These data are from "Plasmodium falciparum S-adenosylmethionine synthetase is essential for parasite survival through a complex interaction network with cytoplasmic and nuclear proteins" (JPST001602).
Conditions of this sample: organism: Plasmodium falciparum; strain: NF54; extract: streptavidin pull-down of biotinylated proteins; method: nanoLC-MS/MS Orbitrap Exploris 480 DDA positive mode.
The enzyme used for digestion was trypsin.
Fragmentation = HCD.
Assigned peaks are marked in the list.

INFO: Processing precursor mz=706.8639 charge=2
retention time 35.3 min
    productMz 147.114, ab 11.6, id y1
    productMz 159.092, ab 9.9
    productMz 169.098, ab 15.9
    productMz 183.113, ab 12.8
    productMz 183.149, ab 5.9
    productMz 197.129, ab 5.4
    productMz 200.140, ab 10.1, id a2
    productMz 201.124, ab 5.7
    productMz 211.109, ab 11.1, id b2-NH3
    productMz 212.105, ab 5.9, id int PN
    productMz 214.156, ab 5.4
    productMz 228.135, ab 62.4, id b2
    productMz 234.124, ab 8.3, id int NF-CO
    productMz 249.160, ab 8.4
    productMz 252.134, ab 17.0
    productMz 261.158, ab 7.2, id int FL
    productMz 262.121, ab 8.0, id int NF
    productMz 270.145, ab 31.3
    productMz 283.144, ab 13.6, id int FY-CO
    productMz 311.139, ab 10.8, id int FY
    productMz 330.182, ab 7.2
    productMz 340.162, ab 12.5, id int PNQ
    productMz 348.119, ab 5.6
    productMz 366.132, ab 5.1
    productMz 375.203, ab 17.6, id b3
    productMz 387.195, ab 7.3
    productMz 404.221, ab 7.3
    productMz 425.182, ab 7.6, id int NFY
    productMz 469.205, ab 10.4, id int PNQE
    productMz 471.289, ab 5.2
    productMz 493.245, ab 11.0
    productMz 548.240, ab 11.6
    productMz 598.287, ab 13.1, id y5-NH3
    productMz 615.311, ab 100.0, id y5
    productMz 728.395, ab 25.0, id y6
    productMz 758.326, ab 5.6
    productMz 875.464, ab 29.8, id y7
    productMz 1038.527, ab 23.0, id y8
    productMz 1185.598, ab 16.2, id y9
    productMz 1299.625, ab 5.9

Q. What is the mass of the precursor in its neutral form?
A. Neutral mass = 2 × (m/z − 1.00728) = 1411.713 Da.

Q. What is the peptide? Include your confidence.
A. INFYFLPNQEK
Confidence: 0.99
Lower-ranked matches: n/a

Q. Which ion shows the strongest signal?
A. m/z 615.311 is labelled y5, which refers to the last 5 residues (PNQEK), charge 1+.